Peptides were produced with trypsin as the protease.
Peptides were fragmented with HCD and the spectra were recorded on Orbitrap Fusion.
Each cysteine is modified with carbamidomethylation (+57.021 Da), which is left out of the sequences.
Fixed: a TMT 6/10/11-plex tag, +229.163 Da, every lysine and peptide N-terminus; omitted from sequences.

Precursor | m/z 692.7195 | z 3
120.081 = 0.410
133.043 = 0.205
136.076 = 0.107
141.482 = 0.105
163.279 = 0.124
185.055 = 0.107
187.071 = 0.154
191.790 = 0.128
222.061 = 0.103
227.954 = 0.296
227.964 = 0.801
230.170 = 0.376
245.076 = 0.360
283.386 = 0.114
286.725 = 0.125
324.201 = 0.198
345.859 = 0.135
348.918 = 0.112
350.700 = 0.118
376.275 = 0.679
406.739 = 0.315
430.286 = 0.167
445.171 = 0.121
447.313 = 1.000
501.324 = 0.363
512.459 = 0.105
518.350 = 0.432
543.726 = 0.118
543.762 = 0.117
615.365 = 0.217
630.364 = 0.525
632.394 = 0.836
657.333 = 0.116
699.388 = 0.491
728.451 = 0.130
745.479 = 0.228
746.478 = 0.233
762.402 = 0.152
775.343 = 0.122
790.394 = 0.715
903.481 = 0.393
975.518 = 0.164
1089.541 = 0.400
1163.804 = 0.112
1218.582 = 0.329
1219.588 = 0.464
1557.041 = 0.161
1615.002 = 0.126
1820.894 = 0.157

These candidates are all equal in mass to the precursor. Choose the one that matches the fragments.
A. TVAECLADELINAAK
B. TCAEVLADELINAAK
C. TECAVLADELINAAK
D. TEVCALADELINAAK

Candidate A. Number of matched b and y ions: 12 for A, 9 for B, 9 for C and 9 for D.

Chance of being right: 0.99
Annotation: 133.043 imm(C(cam)), 187.071 internal AD, 230.170 whole tag, 245.076 internal DE, 376.275 y1, 430.286 b2, 447.313 y2, 501.324 b3, 518.350 y3, 615.365 y4-NH3, 630.364 b4, 632.394 y4, 728.451 y5-NH3, 745.479 y5, 762.402 a5, 790.394 b5, 903.481 b6, 1089.541 b8, 1218.582 b9, 1219.588 b9 M+1